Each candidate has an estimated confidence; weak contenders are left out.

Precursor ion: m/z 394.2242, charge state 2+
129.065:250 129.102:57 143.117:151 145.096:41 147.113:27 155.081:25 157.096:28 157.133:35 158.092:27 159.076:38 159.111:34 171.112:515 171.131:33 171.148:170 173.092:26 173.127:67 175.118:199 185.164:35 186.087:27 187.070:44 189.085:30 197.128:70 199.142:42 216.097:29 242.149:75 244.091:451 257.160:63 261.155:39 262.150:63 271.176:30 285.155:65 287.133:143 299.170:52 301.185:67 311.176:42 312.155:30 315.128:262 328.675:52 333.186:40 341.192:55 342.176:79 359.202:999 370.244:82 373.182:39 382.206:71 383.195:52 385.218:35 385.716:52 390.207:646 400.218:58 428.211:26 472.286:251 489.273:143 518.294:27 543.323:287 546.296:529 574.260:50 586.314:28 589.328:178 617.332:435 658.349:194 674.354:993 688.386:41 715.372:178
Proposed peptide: LGAGVGASR
Certainty: confident, 99%
Other possibilities: none
PTMs: none; Theoretical neutral mass: 786.4348 Da; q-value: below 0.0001; Species: Caenorhabditis elegans; Residues whose order the peaks leave open: none
Fragment matches:
129.065 250 GA internal
129.102 57 GV-28 internal
143.117 151 a(2)
145.096 41 none
147.113 27 none
155.081 25 none
157.096 28 GV internal
157.133 35 none
158.092 27 y(1)-17
159.076 38 AS internal
159.111 34 none
171.112 515 b(2)
171.131 33 none
171.148 170 none
173.092 26 none
173.127 67 none
175.118 199 y(1)
185.164 35 none
186.087 27 GAG internal
187.070 44 none
189.085 30 none
197.128 70 none
199.142 42 none
216.097 29 GAS internal
242.149 75 b(3)
244.091 451 none
257.160 63 none
261.155 39 none
262.150 63 y(2)
271.176 30 a(4)
285.155 65 GAGV internal
287.133 143 none
299.170 52 b(4)
301.185 67 none
311.176 42 none
312.155 30 none
315.128 262 none
328.675 52 y(8)-18^2+
333.186 40 y(3)
341.192 55 none
342.176 79 none
359.202 999 none
370.244 82 none
373.182 39 y(4)-17
382.206 71 none
383.195 52 none
385.218 35 prec-18^2+
385.716 52 none
390.207 646 y(4)
400.218 58 none
428.211 26 none
472.286 251 none
489.273 143 y(5)
518.294 27 none
543.323 287 none
546.296 529 y(6)
574.260 50 none
586.314 28 none
589.328 178 none
617.332 435 y(7)
658.349 194 none
674.354 993 y(8)
688.386 41 none
715.372 178 none

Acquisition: Species: Caenorhabditis elegans. Experimental condition: material: embryos; treatment: heat stress (26 °C); extract: GFP-Trap immunoprecipitation. Digestion enzyme: trypsin. Spectra from Orbitrap Exploris 480, fragmentation method HCD.